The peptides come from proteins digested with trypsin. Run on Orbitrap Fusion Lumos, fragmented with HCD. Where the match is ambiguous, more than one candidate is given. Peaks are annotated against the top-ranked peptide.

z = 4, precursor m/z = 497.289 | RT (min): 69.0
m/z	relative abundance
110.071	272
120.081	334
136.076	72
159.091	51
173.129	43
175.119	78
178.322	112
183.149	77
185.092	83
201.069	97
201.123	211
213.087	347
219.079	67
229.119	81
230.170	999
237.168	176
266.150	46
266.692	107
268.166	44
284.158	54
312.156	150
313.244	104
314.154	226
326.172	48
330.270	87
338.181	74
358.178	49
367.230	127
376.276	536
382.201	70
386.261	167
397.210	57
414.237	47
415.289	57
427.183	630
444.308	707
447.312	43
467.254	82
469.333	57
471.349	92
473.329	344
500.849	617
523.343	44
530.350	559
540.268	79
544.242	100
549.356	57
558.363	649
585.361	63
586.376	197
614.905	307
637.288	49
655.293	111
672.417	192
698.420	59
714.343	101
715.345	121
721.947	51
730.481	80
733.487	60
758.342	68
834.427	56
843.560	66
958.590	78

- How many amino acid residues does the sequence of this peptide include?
  The peptide is 14 residues long.

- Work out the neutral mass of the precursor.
  Using (m/z − 1.00728) × 4, the mass is 1985.127 Da.

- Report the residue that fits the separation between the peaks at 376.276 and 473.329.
  Gap of 97.053 observed, consistent with residue mass 97.053 for proline (P).

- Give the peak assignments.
  * 376.276 = y1
* 473.329 = y2
* 237.168 = y2^2+
* 530.350 = y3
* 444.308 = y4^2+
* 500.849 = y5^2+
* 558.363 = y6^2+
* 614.905 = y7^2+
* 672.417 = y8^2+
* 721.947 = y9^2+
* 219.079 = b2
* 544.242 = b5
* 758.342 = b7
* 549.356 = y6-18^2+
* 201.069 = b2-18
* 314.154 = b3-18
* 173.129 = internal SL-28
* 185.092 = internal PD-28
* 201.123 = internal SL
* 213.087 = internal PD
* 229.119 = internal DL
* 312.156 = internal PDV
* 326.172 = internal LPD
* 415.289 = internal K[+229.1629]G
* 427.183 = internal PDVD
* 471.349 = internal LK[+229.1629]
* 540.268 = internal PDVDL
* 586.376 = internal DLK[+229.1629]
* 655.293 = internal PDVDLD
* 230.170 = whole tag

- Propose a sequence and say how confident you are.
  MSLPDVDLDLK[+229.1629]GPK[+229.1629] (99%)